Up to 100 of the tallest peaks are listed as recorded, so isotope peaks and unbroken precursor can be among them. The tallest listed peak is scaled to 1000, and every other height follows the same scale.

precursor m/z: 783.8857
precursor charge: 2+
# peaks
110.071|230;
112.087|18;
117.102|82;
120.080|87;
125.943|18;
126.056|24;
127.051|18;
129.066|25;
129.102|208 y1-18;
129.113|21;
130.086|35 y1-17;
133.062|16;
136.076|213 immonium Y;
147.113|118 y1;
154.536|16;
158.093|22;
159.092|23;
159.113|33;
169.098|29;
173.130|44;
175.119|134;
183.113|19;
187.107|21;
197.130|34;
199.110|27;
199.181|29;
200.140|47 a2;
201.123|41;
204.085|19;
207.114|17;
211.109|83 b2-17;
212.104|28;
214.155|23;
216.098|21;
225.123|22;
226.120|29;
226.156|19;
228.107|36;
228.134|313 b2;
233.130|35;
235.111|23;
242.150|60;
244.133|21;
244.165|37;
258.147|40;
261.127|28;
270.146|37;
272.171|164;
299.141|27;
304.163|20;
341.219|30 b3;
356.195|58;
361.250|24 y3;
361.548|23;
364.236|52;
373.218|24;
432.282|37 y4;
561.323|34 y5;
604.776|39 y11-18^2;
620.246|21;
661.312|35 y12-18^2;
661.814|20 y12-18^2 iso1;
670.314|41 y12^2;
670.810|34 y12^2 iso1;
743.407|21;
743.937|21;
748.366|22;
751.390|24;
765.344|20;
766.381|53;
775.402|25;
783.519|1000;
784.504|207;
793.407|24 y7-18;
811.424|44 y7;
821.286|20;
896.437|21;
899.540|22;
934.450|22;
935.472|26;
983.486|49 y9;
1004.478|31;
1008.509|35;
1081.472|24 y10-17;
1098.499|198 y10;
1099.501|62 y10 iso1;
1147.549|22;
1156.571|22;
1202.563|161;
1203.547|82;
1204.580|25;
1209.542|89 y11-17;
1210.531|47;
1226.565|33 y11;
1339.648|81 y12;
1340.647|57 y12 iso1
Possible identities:
1. VQLQN(deam)GDSYEATIK (confidence 99%)
Modified residues: deamidation on N5
Formula: C67H107N17O26
Calculated mass: 1565.7573 Da
Precursor mass error: -0.3 ppm
Matched intensity: 34%
Backbone bonds with an ion: 9 of 13
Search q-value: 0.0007
From protein: Serine protease HTRA3 (HTRA3, P83110)
Residues: 207-220
Organism: Homo sapiens
Measured neutral mass: 1565.757 Da
Stretches of unproven order: V1-Q2, G6-D7, S8-Y9, T12-I13

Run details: Sample origin: Homo sapiens. Sample details: material: integrin adhesion complexes from keratinocytes; time: 72 h culture; extract: DTBP-crosslinked integrin adhesion complex isolation, in-gel trypsin digestion. The peptides come from proteins digested with trypsin. These spectra were measured on Q Exactive HF.